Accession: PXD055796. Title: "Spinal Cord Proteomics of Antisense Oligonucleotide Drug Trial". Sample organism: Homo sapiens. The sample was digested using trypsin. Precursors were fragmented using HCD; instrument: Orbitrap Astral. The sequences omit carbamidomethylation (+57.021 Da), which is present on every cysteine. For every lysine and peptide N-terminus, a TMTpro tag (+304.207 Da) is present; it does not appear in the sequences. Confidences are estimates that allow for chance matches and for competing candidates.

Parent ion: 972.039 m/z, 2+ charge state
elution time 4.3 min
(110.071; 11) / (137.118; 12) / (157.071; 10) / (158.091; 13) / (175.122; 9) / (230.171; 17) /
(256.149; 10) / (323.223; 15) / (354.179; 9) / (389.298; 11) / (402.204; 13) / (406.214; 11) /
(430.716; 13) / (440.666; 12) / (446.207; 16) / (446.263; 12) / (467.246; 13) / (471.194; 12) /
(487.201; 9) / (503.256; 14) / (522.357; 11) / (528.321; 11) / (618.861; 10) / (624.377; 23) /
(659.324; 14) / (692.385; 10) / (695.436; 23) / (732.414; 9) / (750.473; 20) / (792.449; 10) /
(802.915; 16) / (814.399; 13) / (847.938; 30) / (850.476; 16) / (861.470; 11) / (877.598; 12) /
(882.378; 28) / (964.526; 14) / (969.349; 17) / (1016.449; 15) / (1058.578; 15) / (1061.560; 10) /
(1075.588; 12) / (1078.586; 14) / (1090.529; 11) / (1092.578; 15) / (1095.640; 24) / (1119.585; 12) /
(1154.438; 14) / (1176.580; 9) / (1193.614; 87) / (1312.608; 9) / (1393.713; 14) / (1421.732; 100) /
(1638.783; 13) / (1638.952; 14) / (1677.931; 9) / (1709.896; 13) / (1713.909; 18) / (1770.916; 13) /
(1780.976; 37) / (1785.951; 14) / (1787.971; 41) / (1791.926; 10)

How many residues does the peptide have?
The peptide has 11 residues.

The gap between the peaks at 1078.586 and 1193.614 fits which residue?
Gap of 115.028 observed, consistent with residue mass 115.027 for aspartate (D).

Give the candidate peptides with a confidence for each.
YRPEEVDIDAK
Confidence in the match: probable
Next best: -

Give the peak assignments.
522.36 is y2; 624.38 is b2; 750.47 is y4; 850.48 is b4; 1061.56 is b6-NH3; 1075.59 is y7-H2O; 1078.59 is b6; 1176.58 is b7-NH3; 1193.61 is b7; 1421.73 is b9